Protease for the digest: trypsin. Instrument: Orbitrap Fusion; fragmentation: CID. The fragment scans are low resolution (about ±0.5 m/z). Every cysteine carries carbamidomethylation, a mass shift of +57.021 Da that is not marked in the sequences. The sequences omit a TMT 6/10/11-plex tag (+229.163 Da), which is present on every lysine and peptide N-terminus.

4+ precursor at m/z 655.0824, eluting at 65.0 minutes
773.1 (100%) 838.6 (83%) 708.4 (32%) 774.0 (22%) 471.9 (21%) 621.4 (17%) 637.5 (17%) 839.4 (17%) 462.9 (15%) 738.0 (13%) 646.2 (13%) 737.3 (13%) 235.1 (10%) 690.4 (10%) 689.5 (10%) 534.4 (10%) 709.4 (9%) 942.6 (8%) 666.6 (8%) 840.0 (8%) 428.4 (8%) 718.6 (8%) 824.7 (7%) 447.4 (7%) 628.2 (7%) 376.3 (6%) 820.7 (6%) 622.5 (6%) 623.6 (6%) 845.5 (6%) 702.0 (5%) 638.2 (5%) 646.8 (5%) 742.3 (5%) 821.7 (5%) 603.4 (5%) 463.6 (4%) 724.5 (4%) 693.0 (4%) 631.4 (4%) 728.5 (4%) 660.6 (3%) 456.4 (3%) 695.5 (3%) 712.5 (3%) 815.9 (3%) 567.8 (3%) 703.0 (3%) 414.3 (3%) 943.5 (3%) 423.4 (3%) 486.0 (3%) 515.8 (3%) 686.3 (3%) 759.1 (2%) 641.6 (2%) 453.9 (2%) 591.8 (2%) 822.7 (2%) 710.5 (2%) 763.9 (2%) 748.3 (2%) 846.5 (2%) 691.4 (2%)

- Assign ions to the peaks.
  y1 at 376.3; y2 at 447.4; y7(2+) at 471.9; y3 at 534.4; y4-H2O at 603.4; y4 at 621.4; y4 13C at 622.5; b16(3+) at 637.5; b17(3+) at 666.6; y5-H2O or y19(3+) at 690.4; y5 at 708.4; y5 13C at 709.4; b13(2+) at 773.1; b14(2+) at 838.6; y6 at 845.5; y6 13C at 846.5; y7 at 942.6; y7 13C at 943.5

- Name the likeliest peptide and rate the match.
  YRPGYSSSSTSAAMPHSSSAK (99%)

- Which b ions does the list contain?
  b13, b14, b16 and b17.